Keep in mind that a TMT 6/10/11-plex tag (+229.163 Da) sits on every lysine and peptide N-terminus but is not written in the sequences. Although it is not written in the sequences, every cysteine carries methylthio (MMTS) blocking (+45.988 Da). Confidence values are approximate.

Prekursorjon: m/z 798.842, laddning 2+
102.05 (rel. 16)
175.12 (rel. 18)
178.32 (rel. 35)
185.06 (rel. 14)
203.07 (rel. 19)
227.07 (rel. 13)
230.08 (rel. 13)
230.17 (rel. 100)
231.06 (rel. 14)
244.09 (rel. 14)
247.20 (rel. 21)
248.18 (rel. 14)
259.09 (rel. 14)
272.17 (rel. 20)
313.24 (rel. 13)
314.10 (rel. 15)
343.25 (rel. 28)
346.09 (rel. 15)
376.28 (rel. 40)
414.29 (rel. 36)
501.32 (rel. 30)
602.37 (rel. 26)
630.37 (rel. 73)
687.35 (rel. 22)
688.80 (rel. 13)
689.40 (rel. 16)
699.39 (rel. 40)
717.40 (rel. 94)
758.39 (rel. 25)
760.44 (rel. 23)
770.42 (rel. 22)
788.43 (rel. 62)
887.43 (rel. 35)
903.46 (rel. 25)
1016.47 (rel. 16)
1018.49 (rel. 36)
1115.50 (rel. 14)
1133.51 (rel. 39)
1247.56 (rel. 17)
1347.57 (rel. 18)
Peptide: LASESAN(deam)DDNEDS
ID confidence: confident, 99%
Modifications: deamidation on N7 | Molecular formula: C59[13C]4H98N15[15N]O32 | Intensity explained: 69% | Cleavages seen: 10 of 12 | Organism: Mus musculus | Neutral mass: 1595.669 Da | Order taken from the database: E11-S13
Fragment annotation: 230.17 = intact tag, 717.40 = b5, 630.37 = b4, 788.43 = b6, 699.39 = b5-H2O, 1133.51 = b9, 1018.49 = b8, 414.29 = b2, 501.32 = b3, 343.25 = b1, 602.37 = a4, 903.46 = b7, 760.44 = a6, 770.42 = b6-H2O, 203.07 = y2-H2O, 1247.56 = b10, 689.40 = a5, 102.05 = immonium E, 346.09 = internal-N(deam)DD, 1115.50 = b9-H2O, 244.09 = internal-NE, 231.06 = internal-N(deam)D, 230.08 = internal-DN

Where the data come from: Biological source: Mus musculus. Recorded for this sample: strain: C57BL/6J; material: quadriceps muscle; extract: TiO2 phosphopeptide enrichment (acetyl-lysine flow-through); sex: female; mixed groups: young, aged, aged + Corylin, pooled reference. The peptides come from proteins digested with trypsin. Data acquired on Orbitrap Fusion Lumos.